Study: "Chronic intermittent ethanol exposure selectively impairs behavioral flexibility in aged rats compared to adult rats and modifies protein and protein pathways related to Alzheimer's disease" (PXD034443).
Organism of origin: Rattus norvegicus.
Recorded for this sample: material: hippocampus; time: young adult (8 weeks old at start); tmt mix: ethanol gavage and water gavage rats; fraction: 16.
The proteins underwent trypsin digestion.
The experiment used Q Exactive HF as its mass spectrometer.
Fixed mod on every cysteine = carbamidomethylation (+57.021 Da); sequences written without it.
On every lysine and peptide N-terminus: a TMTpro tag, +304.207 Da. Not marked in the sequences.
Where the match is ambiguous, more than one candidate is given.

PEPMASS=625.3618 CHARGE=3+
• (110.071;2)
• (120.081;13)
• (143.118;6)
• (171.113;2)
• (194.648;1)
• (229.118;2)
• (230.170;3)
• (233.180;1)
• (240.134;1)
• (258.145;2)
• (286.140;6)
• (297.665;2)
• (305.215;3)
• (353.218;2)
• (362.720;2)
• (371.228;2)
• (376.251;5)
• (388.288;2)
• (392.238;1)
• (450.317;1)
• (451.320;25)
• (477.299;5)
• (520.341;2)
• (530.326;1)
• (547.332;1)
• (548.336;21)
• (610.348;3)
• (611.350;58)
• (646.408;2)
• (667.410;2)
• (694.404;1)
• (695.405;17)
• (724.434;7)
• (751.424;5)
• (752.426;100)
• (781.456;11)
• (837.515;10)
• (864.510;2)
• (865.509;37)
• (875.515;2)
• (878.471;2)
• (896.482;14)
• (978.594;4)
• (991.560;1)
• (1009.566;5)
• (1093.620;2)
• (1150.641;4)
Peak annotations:
mz,ion
451.320,y1
611.350,y2
724.434,y3
362.720,y3++
781.456,y4
896.482,y5
1009.566,y6
376.251,b1
477.299,b2
548.336,b3
695.405,b4
752.426,b5
865.509,b6
978.594,b7
1093.620,b8
1150.641,b9
297.665,y2-NH3++
530.326,b3-H2O
520.341,a3
667.410,a4
837.515,a6
143.118,internal GI-CO
171.113,internal GI
229.118,internal LN[Deamidated]
286.140,internal LN[Deamidated]G
120.081,imm(F)
305.215,tag ion
Best hit: ATAFGILN[Deamidated]GLCK (confident)
Elemental formula: C72[13C]14H142N16[15N]4O23S; Calculated mass: 1873.0629 Da; Precursor mass error: +0.4 ppm; Matched intensity: 91%; Bond coverage: 11 of 11; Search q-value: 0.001; Source protein: Synaptic vesicle glycoprotein 2B (Sv2b, Q63564)